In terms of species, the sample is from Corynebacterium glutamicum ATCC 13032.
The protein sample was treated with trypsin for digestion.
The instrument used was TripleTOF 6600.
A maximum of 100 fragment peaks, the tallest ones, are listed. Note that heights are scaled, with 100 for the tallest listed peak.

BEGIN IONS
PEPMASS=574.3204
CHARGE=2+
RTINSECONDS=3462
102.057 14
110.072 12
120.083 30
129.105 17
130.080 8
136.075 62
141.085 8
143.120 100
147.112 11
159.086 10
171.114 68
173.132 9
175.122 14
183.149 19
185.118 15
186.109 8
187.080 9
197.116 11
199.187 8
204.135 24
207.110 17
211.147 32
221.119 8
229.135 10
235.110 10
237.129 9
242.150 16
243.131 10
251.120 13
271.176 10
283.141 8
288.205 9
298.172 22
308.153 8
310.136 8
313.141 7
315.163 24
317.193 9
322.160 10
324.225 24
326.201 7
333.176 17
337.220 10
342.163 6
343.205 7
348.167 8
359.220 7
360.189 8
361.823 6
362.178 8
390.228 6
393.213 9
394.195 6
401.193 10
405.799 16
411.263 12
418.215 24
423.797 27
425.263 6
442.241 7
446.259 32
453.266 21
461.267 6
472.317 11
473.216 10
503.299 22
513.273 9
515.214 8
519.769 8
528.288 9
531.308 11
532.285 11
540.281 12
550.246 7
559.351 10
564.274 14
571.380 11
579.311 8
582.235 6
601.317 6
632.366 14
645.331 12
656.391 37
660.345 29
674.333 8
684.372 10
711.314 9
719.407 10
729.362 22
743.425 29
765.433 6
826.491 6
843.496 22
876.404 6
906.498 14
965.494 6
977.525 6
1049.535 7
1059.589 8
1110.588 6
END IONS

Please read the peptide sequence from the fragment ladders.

Charge 2+ and m/z 574.3204 put the neutral mass of the precursor at 1146.626 Da.

y-ion ladder, read starting at the C-terminus, from H2O plus a proton (19.018):
y1 147.112: +128.094 = K
y2 204.135: +57.023 = G
y3 333.176: +129.041 = E
y4 446.259: +113.083 = L/I
y5 559.351: +113.092 = L/I
y6 656.391: +97.040 = P
y7 743.425: +87.034 = S
y8 906.498: +163.073 = Y
y9 977.525: +71.027 = A
From the final y ion to the full peptide (MH+): 170.11 = a gap consistent with A + V, or G + L/I

Reading from the N-terminal end, the b series starts at a proton (1.007):
b2 171.114: +170.107 = a gap consistent with A + V, or G + L/I
b3 242.150: +71.036 = A

Reading, N- to C-terminus: <gap 170.107>AYSPLLEGK (unresolved stretches are given as masses). L stands for leucine or isoleucine, which have the same mass.

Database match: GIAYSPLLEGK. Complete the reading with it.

The gap of 170.107 is GI, calculated 170.106.
Its calculated mass is 1146.628 Da, and the precursor gives 1146.626.

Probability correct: 99%
Fragment ions: 147.112 [y1], 204.135 [y2], 333.176 [y3], 446.259 [y4], 559.351 [y5], 656.391 [y6], 743.425 [y7], 906.498 [y8], 977.525 [y9], 171.114 [b2], 242.150 [b3], 315.163 [y3-H2O], 684.372 [b7-H2O], 143.120 [a2], 324.225 [int(PLL)], 453.266 [int(PLLE)], 136.075 [Y immonium]